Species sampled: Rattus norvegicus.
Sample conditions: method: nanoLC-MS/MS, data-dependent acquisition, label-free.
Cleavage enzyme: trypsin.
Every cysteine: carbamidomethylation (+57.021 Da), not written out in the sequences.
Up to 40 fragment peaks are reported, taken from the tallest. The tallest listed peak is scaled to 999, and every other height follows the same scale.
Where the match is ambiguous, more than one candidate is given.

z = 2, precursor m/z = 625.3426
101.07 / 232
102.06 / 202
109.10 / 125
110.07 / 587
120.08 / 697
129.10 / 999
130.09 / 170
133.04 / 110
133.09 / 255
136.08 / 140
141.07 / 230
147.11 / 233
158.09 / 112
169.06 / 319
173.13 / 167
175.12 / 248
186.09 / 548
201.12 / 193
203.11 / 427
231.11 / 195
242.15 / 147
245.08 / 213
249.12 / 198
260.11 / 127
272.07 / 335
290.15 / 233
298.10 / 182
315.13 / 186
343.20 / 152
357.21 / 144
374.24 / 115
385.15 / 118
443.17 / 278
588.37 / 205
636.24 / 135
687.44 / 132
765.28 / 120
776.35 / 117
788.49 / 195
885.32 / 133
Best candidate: ANEFTVTLQVK
Certainty: confident
Lower-ranked matches: none found
Error: -0.6 ppm; Share of listed intensity explained: 50%; Cleavages seen: 7 of 10; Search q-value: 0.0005; Protein: Prolactin-induced protein (Sval2, Q99N74); Measured neutral mass: 1248.671 Da; Stretches of unproven order: A1-N2, T7-L8, Q9-V10
What each peak is: 101.07 -> immonium Q, 102.06 -> immonium E, 120.08 -> immonium F, 129.10 -> y1-18, 130.09 -> y1-17, 147.11 -> y1, 158.09 -> a2, 169.06 -> b2-17, 186.09 -> b2, 298.10 -> b3-17, 315.13 -> b3, 343.20 -> int TLQ, 357.21 -> y3-17, 374.24 -> y3, 588.37 -> y5, 687.44 -> y6, 788.49 -> y7